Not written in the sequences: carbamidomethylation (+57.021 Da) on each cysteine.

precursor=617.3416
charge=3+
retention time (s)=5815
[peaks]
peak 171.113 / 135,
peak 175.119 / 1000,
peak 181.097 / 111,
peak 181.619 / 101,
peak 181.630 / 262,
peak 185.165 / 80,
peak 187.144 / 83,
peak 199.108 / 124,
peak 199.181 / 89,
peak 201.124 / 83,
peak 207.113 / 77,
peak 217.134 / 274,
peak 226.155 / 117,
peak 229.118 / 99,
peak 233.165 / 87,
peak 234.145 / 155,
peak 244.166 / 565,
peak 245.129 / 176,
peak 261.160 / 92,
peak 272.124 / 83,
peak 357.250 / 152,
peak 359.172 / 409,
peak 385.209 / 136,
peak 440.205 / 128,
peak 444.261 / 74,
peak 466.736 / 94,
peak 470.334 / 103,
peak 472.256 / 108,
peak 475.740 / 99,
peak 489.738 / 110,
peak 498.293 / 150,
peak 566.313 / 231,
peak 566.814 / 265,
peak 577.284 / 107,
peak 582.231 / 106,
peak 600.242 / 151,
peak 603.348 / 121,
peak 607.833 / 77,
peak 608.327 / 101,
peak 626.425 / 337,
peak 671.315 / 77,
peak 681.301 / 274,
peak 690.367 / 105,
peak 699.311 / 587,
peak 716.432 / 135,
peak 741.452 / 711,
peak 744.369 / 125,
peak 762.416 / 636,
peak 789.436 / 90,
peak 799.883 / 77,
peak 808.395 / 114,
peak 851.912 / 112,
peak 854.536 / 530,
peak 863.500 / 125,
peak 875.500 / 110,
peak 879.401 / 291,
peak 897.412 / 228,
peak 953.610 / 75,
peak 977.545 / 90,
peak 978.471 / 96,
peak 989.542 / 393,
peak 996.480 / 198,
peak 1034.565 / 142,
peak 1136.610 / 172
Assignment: EDHAFVPTVLDGVLLPK 99%
Matched intensity: 41%; Residues the ladder does not order: E1-F5, P7-T8, G12-V13, P16-K17
Peaks accounted for: 244.166 [y2] | 357.250 [y3] | 470.334 [y4] | 626.425 [y6] | 741.452 [y7] | 854.536 [y8] | 953.610 [y9] | 600.242 [b5] | 699.311 [b6] | 897.412 [b8] | 996.480 [b9] | 226.155 [y2-18] | 582.231 [b5-18] | 681.301 [b6-18] | 879.401 [b8-18] | 440.205 [b8-18^2] | 978.471 [b9-18] | 489.738 [b9-18^2] | 671.315 [a6] | 272.124 [internal DGV] | 385.209 [internal VLDG]

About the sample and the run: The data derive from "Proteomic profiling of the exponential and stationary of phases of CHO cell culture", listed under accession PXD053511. Species sampled: Cricetulus griseus. The sample: strain: CHO-K1GS (non-antibody producing); material: cell pellet; medium: CD FortiCHO with 4 mM L-glutamine; treatment: cycloheximide before harvest; dose: 100 µg/ml for 5 min; time: 96 h (exponential phase). Protein cleavage by trypsin. The spectra come from Orbitrap Eclipse, and fragmentation was by HCD.